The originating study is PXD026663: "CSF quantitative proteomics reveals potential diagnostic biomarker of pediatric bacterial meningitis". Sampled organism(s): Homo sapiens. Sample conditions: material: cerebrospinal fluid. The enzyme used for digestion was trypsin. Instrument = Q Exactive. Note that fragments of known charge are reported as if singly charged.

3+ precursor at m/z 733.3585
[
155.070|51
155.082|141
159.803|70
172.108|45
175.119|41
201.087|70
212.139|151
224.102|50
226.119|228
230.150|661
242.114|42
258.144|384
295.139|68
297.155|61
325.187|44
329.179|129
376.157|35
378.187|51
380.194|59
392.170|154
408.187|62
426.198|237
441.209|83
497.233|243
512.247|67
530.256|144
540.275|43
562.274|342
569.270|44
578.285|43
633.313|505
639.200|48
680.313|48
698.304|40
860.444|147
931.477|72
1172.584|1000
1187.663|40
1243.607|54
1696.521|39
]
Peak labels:
175.12  y1+
392.17  y3+
562.27  y5+
633.31  y6+
860.44  y8+
931.48  y9+
1172.58  y12+
258.14  b3+
329.18  b4+
530.26  b7+
578.29  y12-NH3++
512.25  b7-H2O+
230.15  a3+
155.08  internal PG
201.09  internal AE
224.10  internal GSP-H2O
226.12  internal PGA
242.11  internal GSP
297.16  internal PGAA
426.20  internal PGAAE
441.21  internal PGSAQ
497.23  internal PGAAEA
540.28  internal PGSAQV
Leading candidate: GSLAGGSPGAAEAPGSAQVAGLC[Carbamidomethyl]GR (prob. 0.90)
Modified residues: carbamidomethylation on C23
Formula: C89H148N30O33S
Calculated mass: 2197.0546 Da
Bond coverage: 10 of 24
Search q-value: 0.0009
Neutral mass: 2197.054 Da
Peptide ends: one end was not made by the enzyme